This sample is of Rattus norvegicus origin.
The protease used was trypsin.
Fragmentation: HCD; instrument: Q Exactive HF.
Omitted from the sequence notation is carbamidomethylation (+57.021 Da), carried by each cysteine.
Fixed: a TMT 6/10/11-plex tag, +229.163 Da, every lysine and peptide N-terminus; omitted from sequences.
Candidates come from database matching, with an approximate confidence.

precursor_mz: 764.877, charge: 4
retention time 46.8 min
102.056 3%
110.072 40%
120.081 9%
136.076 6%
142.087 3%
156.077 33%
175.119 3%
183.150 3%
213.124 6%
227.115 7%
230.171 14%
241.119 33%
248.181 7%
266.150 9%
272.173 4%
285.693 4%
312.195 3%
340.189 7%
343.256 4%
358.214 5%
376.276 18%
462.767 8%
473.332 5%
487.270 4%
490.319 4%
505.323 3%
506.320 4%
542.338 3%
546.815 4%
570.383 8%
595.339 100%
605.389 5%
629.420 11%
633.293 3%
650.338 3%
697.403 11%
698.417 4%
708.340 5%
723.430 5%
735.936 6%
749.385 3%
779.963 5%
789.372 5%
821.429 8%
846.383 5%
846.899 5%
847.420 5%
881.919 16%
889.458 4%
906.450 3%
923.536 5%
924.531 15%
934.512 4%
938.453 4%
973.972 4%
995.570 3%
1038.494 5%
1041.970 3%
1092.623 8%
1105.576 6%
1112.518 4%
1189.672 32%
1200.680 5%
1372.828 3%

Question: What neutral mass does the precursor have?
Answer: Subtract 1.00728 from the m/z and multiply the result by 4: 3055.479 Da.

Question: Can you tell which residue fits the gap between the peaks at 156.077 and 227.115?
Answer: The observed gap, 71.038, agrees with the residue mass of alanine (A), 71.037.

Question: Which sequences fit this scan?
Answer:
1) SDEFLLGNHGYDNALAEM(ox)HPIFLAH (0.98)

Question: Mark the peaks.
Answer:
E immonium 102.056
H immonium 110.072
F immonium 120.081
Y immonium 136.076
y1 156.077
y2 227.115
tag ion 230.171
internal PIF 358.214
y4 487.270
internal PIFLA 542.338
b10^2 650.338
y6 697.403
b4 708.340
b12^2 789.372
b5 821.429
b13^2 846.383
b14^2 881.919
b22^3 906.450
b6 934.512
b15^2 938.453
b16^2 973.972
b17^2 1038.494
b8 1105.576

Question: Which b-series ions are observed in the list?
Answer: b4, b5, b6, b8, b10, b12, b13, b14, b15, b16, b17 and b22.

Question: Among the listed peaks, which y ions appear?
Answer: y1, y2, y4 and y6.

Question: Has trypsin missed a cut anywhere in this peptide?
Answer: None.

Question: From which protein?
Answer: Ectonucleotide pyrophosphatase/phosphodiesterase family member 5 (Enpp5, P84039), residues 331 to 355.